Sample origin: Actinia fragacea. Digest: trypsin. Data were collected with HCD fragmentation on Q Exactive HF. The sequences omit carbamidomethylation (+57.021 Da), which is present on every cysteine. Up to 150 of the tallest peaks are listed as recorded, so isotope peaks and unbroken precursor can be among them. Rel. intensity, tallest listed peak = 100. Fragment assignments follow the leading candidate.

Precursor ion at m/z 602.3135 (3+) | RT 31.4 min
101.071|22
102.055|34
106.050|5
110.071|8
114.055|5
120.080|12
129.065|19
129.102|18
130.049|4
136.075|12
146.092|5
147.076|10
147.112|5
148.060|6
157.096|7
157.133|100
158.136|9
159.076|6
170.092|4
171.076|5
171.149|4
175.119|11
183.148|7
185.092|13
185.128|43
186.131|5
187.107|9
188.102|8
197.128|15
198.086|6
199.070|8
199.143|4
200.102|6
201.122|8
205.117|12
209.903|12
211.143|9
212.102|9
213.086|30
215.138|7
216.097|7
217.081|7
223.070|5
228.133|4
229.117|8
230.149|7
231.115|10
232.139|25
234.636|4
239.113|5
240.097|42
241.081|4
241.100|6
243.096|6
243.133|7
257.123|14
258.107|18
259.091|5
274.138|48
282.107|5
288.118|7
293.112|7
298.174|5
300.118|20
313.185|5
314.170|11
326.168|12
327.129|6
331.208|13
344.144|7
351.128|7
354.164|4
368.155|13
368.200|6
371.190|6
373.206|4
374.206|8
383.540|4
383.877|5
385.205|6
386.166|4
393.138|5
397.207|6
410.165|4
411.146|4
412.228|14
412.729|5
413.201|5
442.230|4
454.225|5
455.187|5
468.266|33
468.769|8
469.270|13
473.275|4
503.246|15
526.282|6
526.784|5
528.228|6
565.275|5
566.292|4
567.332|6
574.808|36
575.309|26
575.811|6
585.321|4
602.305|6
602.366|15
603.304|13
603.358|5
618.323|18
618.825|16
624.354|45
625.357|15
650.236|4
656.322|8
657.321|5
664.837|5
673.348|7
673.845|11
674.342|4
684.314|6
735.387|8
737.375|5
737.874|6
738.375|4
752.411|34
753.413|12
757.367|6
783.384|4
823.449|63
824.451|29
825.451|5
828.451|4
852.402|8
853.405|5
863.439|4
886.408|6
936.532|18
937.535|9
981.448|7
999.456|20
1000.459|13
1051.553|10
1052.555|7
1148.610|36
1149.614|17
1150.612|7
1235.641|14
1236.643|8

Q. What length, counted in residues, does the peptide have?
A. A total of 17 residues.

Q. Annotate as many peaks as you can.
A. 101.071 immonium Q | 102.055 immonium E | 110.071 immonium H | 129.102 internal GV-CO | 157.096 internal GV | 157.133 a2 | 158.136 a2 13C | 175.119 y1 | 185.092 internal SP | 185.128 b2 | 186.131 b2 13C | 188.102 internal QS-CO | 198.086 internal QS-H2O | 200.102 internal AQ | 201.122 internal DI-CO | 213.086 internal PD | 215.138 internal IE-CO | 216.097 internal QS | 229.117 internal DI | 232.139 y2 | 234.636 y4 2+ | 240.097 internal EQ-H2O | 241.100 internal EQ-H2O 13C | 243.133 internal IE | 257.123 internal QQ | 258.107 internal EQ | 282.107 internal SPD-H2O | 300.118 internal SPD | 313.185 internal IAQ | 314.170 b3 | 326.168 internal PDI | 331.208 y3 | 368.155 internal EQQ-H2O | 368.200 y7-NH3 2+ | 371.190 internal IEQ | 386.166 internal EQQ | 397.207 internal PDIA | 412.228 y8 2+ | 412.729 y8 2+ 13C | 413.201 internal SPDI | 442.230 b4 | 468.266 y4 | 469.270 y4 13C | 526.282 y10 2+ | 526.784 y10 2+ 13C | 566.292 y11-NH3 2+ | 567.332 y5 | 574.808 y11 2+ | 575.309 y11 2+ 13C | 575.811 y11 2+ 13C2 | 618.323 y12 2+ | 618.825 y12 2+ 13C | 624.354 y6 | 625.357 y6 13C | 673.348 y13-H2O 2+ | 673.845 y13-NH3 2+ | 674.342 y13-NH3 2+ 13C | 735.387 y7-NH3 | 737.375 y14-H2O 2+ | 737.874 y14-H2O 2+ 13C | 738.375 y14-H2O 2+ 13C2 | 752.411 y7 | 753.413 y7 13C | 823.449 y8 | 824.451 y8 13C | 825.451 y8 13C2 | 936.532 y9 | 937.535 y9 13C | 1051.553 y10 | 1052.555 y10 13C | 1148.610 y11 | 1149.614 y11 13C | 1150.612 y11 13C2 | 1235.641 y12 | 1236.643 y12 13C

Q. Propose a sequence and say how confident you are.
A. AIEQQSPDIAQGVHVGR, probability 99%

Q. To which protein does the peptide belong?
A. S-adenosylmethionine synthase (LOC116303935, A0A6P8IT12, Actinia tenebrosa), residues 122 to 138; it is shared, with other genes numbering 1.

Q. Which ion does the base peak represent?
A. That's a2 at m/z 157.133, in other words the first 2 residues (AI), charge 1+, minus CO.

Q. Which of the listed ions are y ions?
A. y1, y2, y3, y4, y5, y6, y7, y8, y9, y10, y11 and y12.